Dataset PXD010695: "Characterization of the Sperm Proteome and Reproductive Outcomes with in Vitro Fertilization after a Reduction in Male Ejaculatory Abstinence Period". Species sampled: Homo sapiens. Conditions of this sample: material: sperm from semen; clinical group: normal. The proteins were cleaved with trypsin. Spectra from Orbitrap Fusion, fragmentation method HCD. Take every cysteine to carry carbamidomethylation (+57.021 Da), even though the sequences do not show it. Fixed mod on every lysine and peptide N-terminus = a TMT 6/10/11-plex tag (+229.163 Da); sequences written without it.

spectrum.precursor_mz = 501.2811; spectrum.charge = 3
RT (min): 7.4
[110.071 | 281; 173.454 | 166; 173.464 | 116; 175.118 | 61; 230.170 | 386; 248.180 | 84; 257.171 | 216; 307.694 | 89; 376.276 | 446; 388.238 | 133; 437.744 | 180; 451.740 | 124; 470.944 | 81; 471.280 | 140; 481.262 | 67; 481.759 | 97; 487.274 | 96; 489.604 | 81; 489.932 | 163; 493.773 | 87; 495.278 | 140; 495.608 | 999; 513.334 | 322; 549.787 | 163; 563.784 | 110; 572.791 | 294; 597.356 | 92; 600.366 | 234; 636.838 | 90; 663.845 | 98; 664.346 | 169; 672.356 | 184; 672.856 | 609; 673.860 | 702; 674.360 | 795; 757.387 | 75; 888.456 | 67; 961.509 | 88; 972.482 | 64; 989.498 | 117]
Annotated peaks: 376.276 y(1) +K, 513.334 y(2) +H, 257.171 y(2)^2+, 600.366 y(3) +S, 888.456 y(5) +CQ, 307.694 b(3)^2+ +RVE, 451.740 b(5)^2+ +CQ, 989.498 b(6) +S, 563.784 b(7)^2+ +H, 549.787 y(7)-H2O^2+, 597.356 b(3)-NH3, 757.387 b(4)-NH3, 972.482 b(6)-NH3, 961.509 a(6), 495.278 precursor-H2O^3+, 495.608 precursor-NH3^3+, 110.071 H immonium, 230.170 whole tag
ID: RVECQSHK
Probability: 95%
Competing matches: none
Elemental formula: C57[13C]8H110N18[15N]2O18S
Theoretical neutral mass: 1500.8237 Da
Precursor error: -1.5 ppm
Share of listed intensity explained: 47%
Bond coverage: 4 of 7
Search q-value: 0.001
Species: Homo sapiens
Measured neutral mass: 1500.821 Da
Order not shown by the fragments: R1-E3, C4-Q5